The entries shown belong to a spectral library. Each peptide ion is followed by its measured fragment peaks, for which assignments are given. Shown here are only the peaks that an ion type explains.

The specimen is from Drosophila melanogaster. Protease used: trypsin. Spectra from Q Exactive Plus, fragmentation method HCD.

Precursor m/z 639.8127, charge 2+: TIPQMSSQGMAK
ion 101.071: 80 imm. Q
ion 104.052: 51 imm. M
ion 129.102: 124 y1-H2O
ion 130.086: 54 y1-NH3
ion 147.112: 88 y1
ion 187.144: 999 a2
ion 198.123: 201 internal PQ-CO
ion 215.139: 155 b2
ion 218.150: 116 y2
ion 226.118: 955 internal PQ
ion 357.158: 99 internal PQM
ion 406.210: 89 y4
ion 475.216: 31 y9-H2O++
ion 524.234: 119 y10-NH3++
ion 532.748: 274 y10++
ion 534.271: 23 y5
ion 621.300: 85 y6
ion 708.333: 215 y7
ion 839.374: 490 y8
ion 950.411: 106 y9-NH3
ion 967.433: 119 y9
ion 1064.487: 180 y10
Estimated confidence: near certain